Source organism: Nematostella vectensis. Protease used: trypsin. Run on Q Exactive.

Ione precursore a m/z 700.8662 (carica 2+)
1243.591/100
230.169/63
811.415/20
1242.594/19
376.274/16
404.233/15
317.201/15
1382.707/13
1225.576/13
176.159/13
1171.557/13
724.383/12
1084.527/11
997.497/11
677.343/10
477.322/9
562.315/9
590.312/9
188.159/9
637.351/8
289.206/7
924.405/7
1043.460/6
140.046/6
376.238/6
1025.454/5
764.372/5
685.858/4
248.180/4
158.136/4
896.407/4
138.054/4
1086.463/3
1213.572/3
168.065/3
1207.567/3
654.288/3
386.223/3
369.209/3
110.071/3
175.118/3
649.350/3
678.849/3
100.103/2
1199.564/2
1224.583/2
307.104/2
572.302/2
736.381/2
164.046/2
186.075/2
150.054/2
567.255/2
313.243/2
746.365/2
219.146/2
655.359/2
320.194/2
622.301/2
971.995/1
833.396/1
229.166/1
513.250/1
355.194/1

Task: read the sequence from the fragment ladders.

A precursor at m/z 700.8662 with charge 2+ means a neutral mass of 1399.718 Da.

y fragments, read from the C-terminus, starting with one water and one proton (19.018):
y1 376.274: +357.256 = K(+229.16)
y2 477.322: +101.048 = T
y3 637.351: +160.029 = C(+57.02)
y4 724.383: +87.032 = S
y5 811.415: +87.032 = S
y6 997.497: +186.082 = W
y7 1084.527: +87.030 = S
From the last y ion up to MH+: 316.20 = S with the terminal +229.16

The b-ion series, read from the N-terminus, with a start of 1.007 (one proton):
b1 317.201: +316.194 = S with the terminal +229.16
b2 404.233: +87.032 = S
b3 590.312: +186.079 = W
b4 677.343: +87.031 = S
b5 764.372: +87.029 = S
b6 924.405: +160.033 = C(+57.02)
b7 1025.454: +101.049 = T
MH+ less water exceeds the last b ion by 357.26, corresponding to K(+229.16)

Match: (+229.16)-SSWSSC(+57.02)TK(+229.16), calculated mass 1399.717 Da.

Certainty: 0.99
What each peak is: 230.17 [intact tag], 289.21 [a1], 317.20 [b1], 376.24 [a2], 376.27 [y1], 386.22 [b2-18], 404.23 [b2], 477.32 [y2], 562.32 [a3], 572.30 [b3-18], 590.31 [b3], 637.35 [y3], 649.35 [a4], 677.34 [b4], 724.38 [y4], 736.38 [a5], 746.37 [b5-18], 764.37 [b5], 811.42 [y5], 896.41 [a6], 924.41 [b6], 997.50 [y6], 1025.45 [b7], 1084.53 [y7]